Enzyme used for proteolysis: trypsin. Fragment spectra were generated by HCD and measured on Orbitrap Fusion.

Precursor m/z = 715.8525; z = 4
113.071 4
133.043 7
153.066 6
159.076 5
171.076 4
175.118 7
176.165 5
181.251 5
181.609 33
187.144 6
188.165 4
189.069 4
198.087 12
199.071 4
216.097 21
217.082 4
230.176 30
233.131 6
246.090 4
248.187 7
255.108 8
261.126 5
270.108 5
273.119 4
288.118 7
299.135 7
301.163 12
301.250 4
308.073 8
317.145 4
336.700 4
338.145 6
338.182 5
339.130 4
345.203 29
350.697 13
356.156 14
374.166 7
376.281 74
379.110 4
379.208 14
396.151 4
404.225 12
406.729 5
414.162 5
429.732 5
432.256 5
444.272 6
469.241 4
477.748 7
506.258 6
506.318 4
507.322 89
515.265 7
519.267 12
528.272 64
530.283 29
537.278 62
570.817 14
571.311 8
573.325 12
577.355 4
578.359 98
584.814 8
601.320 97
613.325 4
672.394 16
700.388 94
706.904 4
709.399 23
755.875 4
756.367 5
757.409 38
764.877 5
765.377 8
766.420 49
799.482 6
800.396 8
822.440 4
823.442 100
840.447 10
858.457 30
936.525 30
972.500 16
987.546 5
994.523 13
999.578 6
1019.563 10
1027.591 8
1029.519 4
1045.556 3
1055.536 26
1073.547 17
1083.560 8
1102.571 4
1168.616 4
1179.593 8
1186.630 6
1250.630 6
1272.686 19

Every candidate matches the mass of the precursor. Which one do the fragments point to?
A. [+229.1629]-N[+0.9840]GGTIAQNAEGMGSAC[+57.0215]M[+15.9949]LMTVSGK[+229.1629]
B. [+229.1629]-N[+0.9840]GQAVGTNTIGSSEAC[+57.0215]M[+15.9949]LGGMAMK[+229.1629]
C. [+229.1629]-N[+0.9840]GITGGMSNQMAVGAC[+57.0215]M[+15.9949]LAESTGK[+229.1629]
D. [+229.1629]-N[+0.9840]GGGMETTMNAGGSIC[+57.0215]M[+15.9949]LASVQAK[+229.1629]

[+229.1629]-N[+0.9840]GQAVGTNTIGSSEAC[+57.0215]M[+15.9949]LGGMAMK[+229.1629], candidate B.

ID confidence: 0.98
Matched peaks: 133.043 (immonium C(cam)); 159.076 (internal GT); 189.069 (internal GM); 198.087 (internal TN-H2O); 199.071 (internal SE-H2O); 216.097 (internal TN); 217.082 (internal SE); 233.131 (internal M[+15.9949]L-CO); 246.090 (internal GGM); 255.108 (internal GTN-H2O); 261.126 (internal M[+15.9949]L); 270.108 (internal SEA-H2O); 273.119 (internal GTN); 288.118 (internal SEA); 299.135 (internal TNT-H2O); 308.073 (internal C[+57.0215]M[+15.9949]); 317.145 (internal TNT); 345.203 (b1); 376.281 (y1); 379.110 (internal AC[+57.0215]M[+15.9949]); 507.322 (y2); 530.283 (b3); 573.325 (a4); 578.359 (y3); 601.320 (b4); 672.394 (a5); 700.388 (b5); 709.399 (y4); 757.409 (b6); 766.420 (y5); 823.442 (y6); 840.447 (b7-H2O); 858.457 (b7); 936.525 (y7); 972.500 (b8); 1019.563 (y8-CH4SO); 1045.556 (a9); 1055.536 (b9-H2O); 1073.547 (b9); 1083.560 (y8); 1168.616 (b10-H2O); 1179.593 (y9-CH4SO); 1186.630 (b10); 1250.630 (y10-CH4SO)